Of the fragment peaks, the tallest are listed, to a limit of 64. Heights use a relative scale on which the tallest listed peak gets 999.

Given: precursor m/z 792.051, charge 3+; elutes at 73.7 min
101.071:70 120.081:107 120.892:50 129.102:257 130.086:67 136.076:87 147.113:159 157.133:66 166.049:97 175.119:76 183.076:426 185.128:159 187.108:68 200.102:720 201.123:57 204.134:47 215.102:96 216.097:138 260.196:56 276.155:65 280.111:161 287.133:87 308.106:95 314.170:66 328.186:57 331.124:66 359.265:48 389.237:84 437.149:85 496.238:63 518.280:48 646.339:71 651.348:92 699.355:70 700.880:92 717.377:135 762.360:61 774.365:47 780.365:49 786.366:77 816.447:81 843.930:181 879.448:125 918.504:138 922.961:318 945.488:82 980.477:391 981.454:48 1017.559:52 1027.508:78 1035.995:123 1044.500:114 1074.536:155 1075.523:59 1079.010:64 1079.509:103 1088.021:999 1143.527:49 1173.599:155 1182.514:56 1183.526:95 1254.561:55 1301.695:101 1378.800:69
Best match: AQSQDSAGNDVKVEEVAQELEK (0.99)
Molecular formula: C97H160N28O41
Intensity explained: 73%
Bond coverage: 18 of 21
Neutral mass: 2373.131 Da
Termini: one end was not made by the enzyme
Explained peaks: y20^2+ (1088.021) | b2 (200.102) | b2-17 (183.076) | y18^2+ (980.477) | y17^2+ (922.961) | y1-18 (129.102) | y15^2+ (843.930) | y1 (147.113) | y9 (1074.536) | y10 (1173.599) | int. QS (216.097) | y6 (717.377) | y16^2+ (879.448) | y19-17^2+ (1035.995) | y19^2+ (1044.500) | y20-17^2+ (1079.509) | y11 (1301.695) | int. DV (215.102) | b12-18 (1183.526) | y11^2+ (651.348) | y12^2+ (700.880) | b3 (287.133) | y3 (389.237) | y8 (945.488) | y7 (816.447) | p-17^3+ (786.366) | y5 (646.339) | imm. Q (101.071) | int. DV-28 (187.108) | y1-17 (130.086) | int. SQD (331.124) | y2 (276.155) | y20-18^2+ (1079.010) | y21-17^2+ (1143.527) | y4 (518.280)

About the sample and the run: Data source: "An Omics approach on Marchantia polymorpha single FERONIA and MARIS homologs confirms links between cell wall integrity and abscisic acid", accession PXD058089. The sample analysed here came from Marchantia polymorpha. Recorded for this sample: run type: fraction series; material: thallus with rhizoids; pooled conditions: Tak-1, Tak-2, Mpfer-1, Mpmri-1; extract: strong cation exchange fractionation; fraction: SCX fraction 5. Protein cleavage by trypsin. Fragmentation: HCD; instrument: Q Exactive Plus.